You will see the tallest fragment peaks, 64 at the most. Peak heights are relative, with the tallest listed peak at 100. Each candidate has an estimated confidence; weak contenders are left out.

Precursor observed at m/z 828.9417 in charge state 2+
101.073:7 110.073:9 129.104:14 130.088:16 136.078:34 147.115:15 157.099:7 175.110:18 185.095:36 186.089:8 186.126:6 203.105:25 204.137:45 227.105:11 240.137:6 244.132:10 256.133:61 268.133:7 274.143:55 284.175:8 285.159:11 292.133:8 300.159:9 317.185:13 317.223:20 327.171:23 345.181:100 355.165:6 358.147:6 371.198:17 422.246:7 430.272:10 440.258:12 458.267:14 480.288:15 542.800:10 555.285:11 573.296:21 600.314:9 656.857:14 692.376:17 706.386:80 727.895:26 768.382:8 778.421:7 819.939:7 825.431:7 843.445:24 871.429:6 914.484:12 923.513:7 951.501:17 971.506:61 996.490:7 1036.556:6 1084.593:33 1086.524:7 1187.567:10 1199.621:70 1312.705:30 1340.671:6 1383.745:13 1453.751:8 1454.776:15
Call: TTAAIDLGAHPEYLGK
Confidence in the match: 99%
Mods: none; Molecular formula: C74H117N19O24; Calculated monoisotopic mass: 1655.8519 Da; Precursor error: +10.2 ppm; Bonds covered: 14 of 15; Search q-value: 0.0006
Ion assignments:
* 110.073 = immonium H
* 129.104 = y1-H2O
* 130.088 = y1-NH3
* 136.078 = immonium Y
* 147.115 = y1
* 175.110 = a2
* 185.095 = b2-H2O
* 186.126 = y2-H2O
* 203.105 = b2
* 204.137 = y2
* 227.105 = int(PE)
* 244.132 = int(TAA)
* 256.133 = b3-H2O
* 274.143 = b3
* 300.159 = int(AID)
* 317.185 = a4
* 317.223 = y3
* 327.171 = b4-H2O
* 345.181 = b4
* 371.198 = int(AAID)
* 430.272 = a5
* 440.258 = b5-H2O
* 458.267 = b5
* 480.288 = y4
* 542.800 = y10++
* 555.285 = b6-H2O
* 573.296 = b6
* 600.314 = y11++
* 656.857 = y12++
* 692.376 = y13++
* 706.386 = y6
* 727.895 = y14++
* 778.421 = y15++
* 819.939 = precursor-H2O++
* 825.431 = y7-H2O
* 843.445 = y7
* 914.484 = y8
* 923.513 = a10
* 951.501 = b10
* 971.506 = y9
* 1084.593 = y10
* 1199.621 = y11
* 1312.705 = y12
* 1340.671 = b13
* 1383.745 = y13
* 1453.751 = b14
* 1454.776 = y14

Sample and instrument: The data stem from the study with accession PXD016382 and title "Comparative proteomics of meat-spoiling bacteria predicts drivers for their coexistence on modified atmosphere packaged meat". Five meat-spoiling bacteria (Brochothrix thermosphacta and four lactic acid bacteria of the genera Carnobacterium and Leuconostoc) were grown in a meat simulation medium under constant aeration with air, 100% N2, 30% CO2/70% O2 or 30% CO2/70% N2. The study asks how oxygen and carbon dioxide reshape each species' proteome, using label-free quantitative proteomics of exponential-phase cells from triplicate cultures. Recorded for this sample: material: bacterial cells; medium: meat simulation medium; time: exponential growth phase. Cleaved with trypsin. Instrument: Q Exactive HF-X (fragmentation by HCD).